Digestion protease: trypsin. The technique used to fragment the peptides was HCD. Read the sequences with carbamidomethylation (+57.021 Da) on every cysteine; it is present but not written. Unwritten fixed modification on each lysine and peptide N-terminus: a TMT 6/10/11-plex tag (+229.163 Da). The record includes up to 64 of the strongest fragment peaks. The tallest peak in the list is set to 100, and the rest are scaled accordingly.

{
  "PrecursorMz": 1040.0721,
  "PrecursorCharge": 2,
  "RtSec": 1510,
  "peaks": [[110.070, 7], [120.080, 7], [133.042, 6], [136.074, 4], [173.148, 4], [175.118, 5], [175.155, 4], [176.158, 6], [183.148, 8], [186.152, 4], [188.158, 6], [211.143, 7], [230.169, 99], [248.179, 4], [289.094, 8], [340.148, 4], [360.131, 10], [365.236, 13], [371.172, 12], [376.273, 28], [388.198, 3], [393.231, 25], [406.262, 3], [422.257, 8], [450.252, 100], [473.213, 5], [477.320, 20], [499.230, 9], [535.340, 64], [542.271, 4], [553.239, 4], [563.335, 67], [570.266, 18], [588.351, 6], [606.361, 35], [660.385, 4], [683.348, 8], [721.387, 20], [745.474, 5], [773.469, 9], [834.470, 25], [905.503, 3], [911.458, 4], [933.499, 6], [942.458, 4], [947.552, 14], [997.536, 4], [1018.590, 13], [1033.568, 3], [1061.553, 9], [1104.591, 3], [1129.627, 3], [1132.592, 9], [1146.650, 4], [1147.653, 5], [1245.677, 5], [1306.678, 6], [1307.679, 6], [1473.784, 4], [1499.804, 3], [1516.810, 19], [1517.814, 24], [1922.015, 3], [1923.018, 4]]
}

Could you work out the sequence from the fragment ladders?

Taking the precursor at m/z 1040.0721 with its charge of 2+, we get a neutral mass of 2078.130 Da.

The y series is read from the C-terminus and starts from water plus a proton (19.018):
y1 376.273: +357.255 = K(+229.16)
y2 477.320: +101.047 = T
y3 606.361: +129.041 = E
y4 721.387: +115.026 = D
y5 834.470: +113.083 = L/I
y6 947.552: +113.082 = L/I
y7 1018.590: +71.038 = A
y8 1146.650: +128.060 = Q
y9 1306.678: +160.028 = C(+57.02)
y11 1516.810: +210.132 = a gap that could be L/I + P
Remaining mass between the last y ion and MH+: 562.33 = a gap that could be F + W, after taking off the terminal +229.16

The b-ion series, read from the N-terminus, with a start of 1.007 (one proton):
b1 393.231: +392.224 = Y with the terminal +229.16
b2 450.252: +57.021 = G
b3 563.335: +113.083 = L/I
b4 660.385: +97.050 = P
b5 773.469: +113.084 = L/I
b6 933.499: +160.030 = C(+57.02)
b7 1061.553: +128.054 = Q
b8 1132.592: +71.039 = A
b9 1245.677: +113.085 = L/I
b11 1473.784: +228.107 = a gap that could be D + L/I, or E + V, or M + P
Whole peptide (MH+, less water) minus the last b ion: 587.34 = a gap of unknown composition

The peptide that matches is YGIPLCQAILDETK, with a calculated mass of 2078.149 Da. Note that the steps do not separate L from I.

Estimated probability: 99%
Fragment assignments: 450.252 is b2+, 230.169 is tag ion, 563.335 is b3+, 535.340 is a3+, 606.361 is y3+, 376.273 is y1+, 834.470 is y5+, 393.231 is b1+, 1517.814 is y11+ 13C, 477.320 is y2+, 721.387 is y4+, 1516.810 is y11+, 570.266 is PLCQA internal, 947.552 is y6+, 365.236 is a1+, 1018.590 is y7+, 371.172 is PLC internal, 360.131 is CQA internal, 499.230 is PLCQ internal, 1061.553 is b7+, 1132.592 is b8+, 773.469 is b5+, 183.148 is IP-CO internal, 683.348 is PLCQAI internal, 289.094 is CQ internal, 422.257 is a2+, 211.143 is IP internal, 933.499 is b6+, 133.042 is imm C(cam), 588.351 is y3-H2O+, 1307.679 is y9+ 13C, 1306.678 is y9+, 1245.677 is b9+, 745.474 is a5+, 473.213 is LCQA internal, 1147.653 is y8+ 13C, 1146.650 is y8+, 136.074 is imm Y, 1473.784 is b11+, 660.385 is b4+, 905.503 is a6+, 1033.568 is a7+, 1104.591 is a8+, 1129.627 is y8-NH3+